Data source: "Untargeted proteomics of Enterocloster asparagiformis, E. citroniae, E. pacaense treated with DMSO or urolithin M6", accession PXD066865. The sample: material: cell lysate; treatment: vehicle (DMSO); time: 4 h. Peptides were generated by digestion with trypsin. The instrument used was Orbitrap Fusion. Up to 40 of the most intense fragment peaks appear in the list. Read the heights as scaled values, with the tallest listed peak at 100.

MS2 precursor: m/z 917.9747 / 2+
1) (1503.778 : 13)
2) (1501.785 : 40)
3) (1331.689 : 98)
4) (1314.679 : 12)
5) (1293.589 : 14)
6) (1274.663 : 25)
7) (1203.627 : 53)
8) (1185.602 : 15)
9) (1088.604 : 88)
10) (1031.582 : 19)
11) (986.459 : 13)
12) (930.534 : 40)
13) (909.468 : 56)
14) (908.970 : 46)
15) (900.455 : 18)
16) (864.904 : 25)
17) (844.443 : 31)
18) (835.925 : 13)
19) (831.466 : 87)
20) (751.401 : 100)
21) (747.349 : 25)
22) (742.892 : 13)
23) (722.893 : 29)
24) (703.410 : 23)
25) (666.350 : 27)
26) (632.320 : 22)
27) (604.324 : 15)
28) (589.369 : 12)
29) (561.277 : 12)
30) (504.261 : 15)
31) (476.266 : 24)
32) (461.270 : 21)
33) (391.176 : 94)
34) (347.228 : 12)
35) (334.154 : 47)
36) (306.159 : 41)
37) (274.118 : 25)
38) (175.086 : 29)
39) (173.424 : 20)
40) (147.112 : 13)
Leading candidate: FWGLGADGTVGANKNSIK
Confidence in the match: secure, 99%
Modified residues: none | Molecular formula: C82H127N23O25 | Theoretical neutral mass: 1833.9373 Da | Precursor error: -1.4 ppm | Explained intensity: 89% | Bonds covered: 15 of 17 | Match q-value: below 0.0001
Fragment ions: 147.112 is y1 | 347.228 is y3 | 461.270 is y4 | 589.369 is y5 | 703.410 is y6 | 831.466 is y8 | 930.534 is y9 | 1031.582 is y10 | 1088.604 is y11 | 1203.627 is y12 | 1274.663 is y13 | 1331.689 is y14 | 666.350 is y14(2+) | 722.893 is y15(2+) | 1501.785 is y16 | 751.401 is y16(2+) | 844.443 is y17(2+) | 334.154 is b2 | 391.176 is b3 | 504.261 is b4 | 561.277 is b5 | 632.320 is b6 | 747.349 is b7 | 1185.602 is y12-H2O | 1314.679 is y14-NH3 | 742.892 is y16-NH3(2+) | 986.459 is b10-H2O | 835.925 is b17-H2O(2+) | 306.159 is a2 | 476.266 is a4 | 604.324 is a6 | 908.970 is prec-H2O(2+) | 909.468 is prec-NH3(2+)